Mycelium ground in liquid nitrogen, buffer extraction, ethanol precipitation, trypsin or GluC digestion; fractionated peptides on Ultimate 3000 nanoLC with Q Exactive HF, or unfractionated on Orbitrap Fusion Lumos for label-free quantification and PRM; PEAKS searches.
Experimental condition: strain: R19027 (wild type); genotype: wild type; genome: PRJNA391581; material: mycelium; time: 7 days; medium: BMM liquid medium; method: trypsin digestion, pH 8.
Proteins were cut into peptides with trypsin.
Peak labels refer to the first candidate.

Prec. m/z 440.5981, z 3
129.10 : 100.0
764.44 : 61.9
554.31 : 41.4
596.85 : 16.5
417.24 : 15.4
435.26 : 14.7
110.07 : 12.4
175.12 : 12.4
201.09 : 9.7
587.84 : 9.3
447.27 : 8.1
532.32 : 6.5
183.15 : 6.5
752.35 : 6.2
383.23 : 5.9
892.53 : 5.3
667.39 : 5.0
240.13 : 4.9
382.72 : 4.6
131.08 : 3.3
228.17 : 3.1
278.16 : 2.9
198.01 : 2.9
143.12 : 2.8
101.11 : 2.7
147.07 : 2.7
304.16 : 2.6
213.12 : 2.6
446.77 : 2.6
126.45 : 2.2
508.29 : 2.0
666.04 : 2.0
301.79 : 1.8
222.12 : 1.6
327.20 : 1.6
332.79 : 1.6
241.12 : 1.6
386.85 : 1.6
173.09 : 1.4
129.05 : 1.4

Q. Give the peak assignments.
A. 101.11 a(1) | 110.07 Imm-H | 173.09 EA-28 internal | 175.12 y(1) | 201.09 EA internal | 228.17 VK internal | 240.13 b(2)-18 | 241.12 b(2)-17 | 304.16 y(2) | 327.20 b(6)^2 | 382.72 y(6)^2 | 417.24 y(3) | 446.77 y(7)^2 | 554.31 y(4) | 587.84 y(10)-17^2 | 667.39 y(5) | 764.44 y(6) | 892.53 y(7)

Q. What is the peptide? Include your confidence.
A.
1. KEAVKPIHIER (high, 99%)

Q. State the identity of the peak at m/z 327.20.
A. The m/z 327.20 peak is b(6)^2, meaning the first 6 residues (KEAVKP), charge 2+.

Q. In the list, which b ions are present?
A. b6.

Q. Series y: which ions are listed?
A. y1, y2, y3, y4, y5, y6 and y7.